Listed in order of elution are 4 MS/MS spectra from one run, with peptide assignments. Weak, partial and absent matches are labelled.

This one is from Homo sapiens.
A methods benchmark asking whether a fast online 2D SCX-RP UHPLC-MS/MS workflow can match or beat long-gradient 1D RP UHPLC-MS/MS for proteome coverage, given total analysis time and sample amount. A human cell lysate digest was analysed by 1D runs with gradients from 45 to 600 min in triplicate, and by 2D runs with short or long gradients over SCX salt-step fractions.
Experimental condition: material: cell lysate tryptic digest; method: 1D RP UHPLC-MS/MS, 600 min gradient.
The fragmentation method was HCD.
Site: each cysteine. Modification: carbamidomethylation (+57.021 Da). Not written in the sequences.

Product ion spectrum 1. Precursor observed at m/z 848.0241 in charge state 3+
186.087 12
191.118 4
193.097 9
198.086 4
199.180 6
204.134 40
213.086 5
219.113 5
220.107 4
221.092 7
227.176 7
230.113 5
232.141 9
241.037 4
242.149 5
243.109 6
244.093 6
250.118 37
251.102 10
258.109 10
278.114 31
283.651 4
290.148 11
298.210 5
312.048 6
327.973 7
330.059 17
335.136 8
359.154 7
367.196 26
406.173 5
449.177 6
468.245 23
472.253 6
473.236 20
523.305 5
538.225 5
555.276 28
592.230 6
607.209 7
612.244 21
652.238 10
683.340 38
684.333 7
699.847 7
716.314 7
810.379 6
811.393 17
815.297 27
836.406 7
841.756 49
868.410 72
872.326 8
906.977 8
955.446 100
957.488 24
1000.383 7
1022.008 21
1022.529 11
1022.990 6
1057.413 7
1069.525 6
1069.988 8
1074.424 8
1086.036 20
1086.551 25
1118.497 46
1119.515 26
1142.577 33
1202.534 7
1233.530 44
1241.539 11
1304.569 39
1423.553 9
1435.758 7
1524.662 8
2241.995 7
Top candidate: NYGNYGYGQGYADYSGQQSTYGK at M+1
Match confidence: probable, 90%
Elemental formula: C112H149N29O40; Calculated mass: 2540.0517 Da; Protein match: Heterogeneous nuclear ribonucleoprotein D-like (HNRNPDL, O14979); Protein positions: 383-405; Order taken from the database: N1-Y2, G6-Q9, G22-K23
Peak labels: GQ internal = 186.087 | YG-CO internal = 193.097 | y2 = 204.134 | YG internal = 221.092 | GQG internal = 243.109 | a2 = 250.118 | YS internal = 251.102 | b2 = 278.114 | b3 = 335.136 | y3 = 367.196 | GYGQ internal = 406.173 | b4 = 449.177 | y4 = 468.245 | y5 = 555.276 | b5 = 612.244 | b6-NH3 = 652.238 | y6 = 683.340 | y7 = 811.393 | b7-NH3 = 815.297 | y8 = 868.410 | b8-NH3 = 872.326 | y9 = 955.446 | b9-NH3 = 1000.383 | b10-NH3 = 1057.413 | b10 = 1074.424 | y10 = 1118.497 | y11 = 1233.530 | y12 = 1304.569 | b13 = 1423.553 | y14 = 1524.662

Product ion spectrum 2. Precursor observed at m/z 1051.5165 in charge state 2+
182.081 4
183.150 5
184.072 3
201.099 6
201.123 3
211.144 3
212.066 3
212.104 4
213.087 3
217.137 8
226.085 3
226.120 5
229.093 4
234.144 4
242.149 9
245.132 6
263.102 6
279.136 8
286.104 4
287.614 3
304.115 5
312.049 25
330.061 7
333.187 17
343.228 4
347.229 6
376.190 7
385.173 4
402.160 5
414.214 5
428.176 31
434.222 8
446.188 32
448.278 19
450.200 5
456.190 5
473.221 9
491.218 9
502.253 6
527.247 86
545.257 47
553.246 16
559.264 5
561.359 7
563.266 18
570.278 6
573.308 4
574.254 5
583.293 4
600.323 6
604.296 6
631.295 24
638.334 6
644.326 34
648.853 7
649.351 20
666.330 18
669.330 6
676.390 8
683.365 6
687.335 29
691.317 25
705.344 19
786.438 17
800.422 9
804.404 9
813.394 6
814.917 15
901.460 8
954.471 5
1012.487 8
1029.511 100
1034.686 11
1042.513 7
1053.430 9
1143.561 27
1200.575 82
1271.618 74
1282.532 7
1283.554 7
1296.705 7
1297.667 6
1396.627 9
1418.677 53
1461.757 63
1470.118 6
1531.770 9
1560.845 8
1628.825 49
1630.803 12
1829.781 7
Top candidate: MLNNPLFAGNPQLQEQMR at M+1
Match confidence: probable, 90%
Elemental formula: C90H145N27O27S2; Calculated mass: 2100.0245 Da; Protein match: Ubiquilin-1 (UBQLN1, Q9UMX0); Protein positions: 418-435; Order taken from the database: M1-L2, P11-Q12, Q16-R18
Peak labels: PL-CO internal = 183.150 | NN-CO internal = 201.099 | PL internal = 211.144 | NP internal = 212.104 | a2 = 217.137 | PQ internal = 226.120 | NN internal = 229.093 | QL internal = 242.149 | b2 = 245.132 | y3 = 434.222 | b4-NH3 = 456.190 | b4 = 473.221 | y4-H2O = 545.257 | b5-NH3 = 553.246 | y4 = 563.266 | b5 = 570.278 | b6-NH3 = 666.330 | b6 = 683.365 | y5 = 691.317 | y6 = 804.404 | b7-NH3 = 813.394 | y14^2 = 814.917 | b8 = 901.460 | y8-NH3 = 1012.487 | y8 = 1029.511 | precursor-NH3^2 = 1042.513 | y9 = 1143.561 | y10 = 1200.575 | y11 = 1271.618 | y12 = 1418.677 | y13 = 1531.770 | y14 = 1628.825

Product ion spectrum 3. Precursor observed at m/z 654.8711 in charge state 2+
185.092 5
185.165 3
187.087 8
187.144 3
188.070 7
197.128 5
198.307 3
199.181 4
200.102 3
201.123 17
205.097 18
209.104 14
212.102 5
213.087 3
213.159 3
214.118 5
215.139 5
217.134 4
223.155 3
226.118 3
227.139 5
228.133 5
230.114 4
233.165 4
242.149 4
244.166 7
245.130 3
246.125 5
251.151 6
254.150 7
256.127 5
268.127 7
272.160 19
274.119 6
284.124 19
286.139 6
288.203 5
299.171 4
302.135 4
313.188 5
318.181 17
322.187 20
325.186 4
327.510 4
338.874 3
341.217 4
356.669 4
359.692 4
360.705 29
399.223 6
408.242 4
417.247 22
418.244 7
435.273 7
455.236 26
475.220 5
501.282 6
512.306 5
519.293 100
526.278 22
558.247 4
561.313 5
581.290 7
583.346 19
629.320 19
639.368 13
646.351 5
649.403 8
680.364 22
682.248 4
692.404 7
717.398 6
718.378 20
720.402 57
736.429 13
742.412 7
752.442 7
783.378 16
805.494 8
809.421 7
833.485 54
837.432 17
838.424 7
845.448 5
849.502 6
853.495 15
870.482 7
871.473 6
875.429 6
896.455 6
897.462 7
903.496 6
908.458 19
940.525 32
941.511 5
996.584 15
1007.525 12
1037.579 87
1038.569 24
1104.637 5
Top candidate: TGLPSTLLAHIW
Match confidence: secure, 99%
Elemental formula: C62H97N15O16; Calculated mass: 1307.7238 Da; Protein match: Epidermal growth factor receptor substrate 15 (EPS15, P42566); Protein positions: 255-266; Order taken from the database: T1-L3
Peak labels: y1-H2O = 187.087 | y1 = 205.097 | a3 = 244.166 | b3-H2O = 254.150 | PST-H2O internal = 268.127 | b3 = 272.160 | PST internal = 286.139 | y2 = 318.181 | LAH internal = 322.187 | LPST internal = 399.223 | y7-H2O^2 = 418.244 | LLAH internal = 435.273 | y3 = 455.236 | PSTLL internal = 512.306 | y9^2 = 519.293 | y4 = 526.278 | PSTLLA internal = 583.346 | y5 = 639.368 | precursor-NH3^2 = 646.351 | y6 = 752.442 | y7 = 853.495 | y8 = 940.525 | y9 = 1037.579 | b11 = 1104.637

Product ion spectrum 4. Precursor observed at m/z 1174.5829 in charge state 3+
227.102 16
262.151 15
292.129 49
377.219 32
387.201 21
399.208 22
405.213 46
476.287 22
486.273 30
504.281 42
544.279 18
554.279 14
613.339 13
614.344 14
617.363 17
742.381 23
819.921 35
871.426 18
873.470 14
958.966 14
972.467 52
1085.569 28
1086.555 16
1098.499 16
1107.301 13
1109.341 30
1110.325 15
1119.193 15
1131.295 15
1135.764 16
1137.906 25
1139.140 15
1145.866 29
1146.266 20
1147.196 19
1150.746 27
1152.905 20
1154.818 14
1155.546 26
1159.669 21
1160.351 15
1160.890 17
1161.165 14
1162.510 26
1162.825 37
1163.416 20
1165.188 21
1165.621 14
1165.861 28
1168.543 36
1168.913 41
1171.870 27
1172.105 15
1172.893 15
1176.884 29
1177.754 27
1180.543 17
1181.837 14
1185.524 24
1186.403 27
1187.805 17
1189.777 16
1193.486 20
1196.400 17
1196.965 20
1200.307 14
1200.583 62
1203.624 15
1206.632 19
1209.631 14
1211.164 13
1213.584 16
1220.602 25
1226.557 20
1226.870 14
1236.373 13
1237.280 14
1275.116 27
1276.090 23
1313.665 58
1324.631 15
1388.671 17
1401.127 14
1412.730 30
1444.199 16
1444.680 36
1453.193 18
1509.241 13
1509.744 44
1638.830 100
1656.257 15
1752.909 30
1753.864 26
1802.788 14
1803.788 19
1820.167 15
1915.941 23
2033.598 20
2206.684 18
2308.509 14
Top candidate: SFGLVIQ[Deamidated]QVFDNGSIYNPEVLDITEETLHSR
Match confidence: uncertain, 45%
Other candidates: SFGLVIQQVFDNGSIYNPEVLDITEETLHSR at M+1 - outside chance, 35%; SFGLVIQQVFDNGSIYN[Deamidated]PEVLDITEETLHSR - outside chance, 10%; SFGLVIQQ[Deamidated]VFDNGSIYNPEVLDITEETLHSR - outside chance, 5%
Protein match: Large ribosomal subunit protein uL10 (RPLP0, P05388); Protein positions: 184-214
Peak labels, taking the likeliest candidate: PE internal = 227.102 | y2 = 262.151 | b3 = 292.129 | a4 = 377.219 | b4-H2O = 387.201 | y3 = 399.208 | b4 = 405.213 | a5 = 476.287 | b5-H2O = 486.273 | b5 = 504.281 | PEVLD internal = 554.279 | y5 = 613.339 | b6 = 617.363 | y6 = 742.381 | y14^2 = 819.921 | y7 = 871.426 | y8 = 972.467 | y9 = 1085.569 | precursor-NH3^3 = 1168.913 | y10 = 1200.583 | y22^2 = 1275.116 | y11 = 1313.665 | y23^2 = 1324.631 | y24^2 = 1388.671 | y12 = 1412.730 | y25-H2O^2 = 1444.199 | y25-NH3^2 = 1444.680 | y25^2 = 1453.193 | y26^2 = 1509.744 | y14 = 1638.830 | y16 = 1915.941